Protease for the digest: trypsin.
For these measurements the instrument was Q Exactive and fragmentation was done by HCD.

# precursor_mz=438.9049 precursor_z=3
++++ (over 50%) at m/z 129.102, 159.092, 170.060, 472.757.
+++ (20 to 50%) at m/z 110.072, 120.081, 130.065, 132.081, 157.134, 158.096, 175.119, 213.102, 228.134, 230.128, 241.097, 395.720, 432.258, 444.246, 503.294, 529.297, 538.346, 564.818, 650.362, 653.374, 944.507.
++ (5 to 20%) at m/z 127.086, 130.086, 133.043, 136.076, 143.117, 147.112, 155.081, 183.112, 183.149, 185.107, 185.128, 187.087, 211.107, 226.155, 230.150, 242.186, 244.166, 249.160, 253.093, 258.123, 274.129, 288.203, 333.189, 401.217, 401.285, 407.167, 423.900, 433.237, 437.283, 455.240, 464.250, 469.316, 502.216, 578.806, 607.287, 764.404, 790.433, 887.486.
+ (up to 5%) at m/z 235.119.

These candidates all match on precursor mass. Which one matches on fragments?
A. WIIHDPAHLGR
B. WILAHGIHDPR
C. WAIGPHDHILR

The answer is WAIGPHDHILR, option C. How many b and y ions does each candidate match? 3 for A, 2 for B and 14 for C.

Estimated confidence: 0.90
Peak labels:
175.119 → y(1)
288.203 → y(2)
401.285 → y(3)
538.346 → y(4)
653.374 → y(5)
790.433 → y(6)
395.720 → y(6)(2+)
887.486 → y(7)
444.246 → y(7)(2+)
944.507 → y(8)
472.757 → y(8)(2+)
529.297 → y(9)(2+)
564.818 → y(10)(2+)
258.123 → b(2)
230.128 → a(2)
127.086 → internal-GP-CO
155.081 → internal-GP
157.134 → internal-AI-CO
185.128 → internal-AI
235.119 → internal-PH
253.093 → internal-HD
407.167 → internal-GPHD
110.072 → imm(H)
159.092 → imm(W)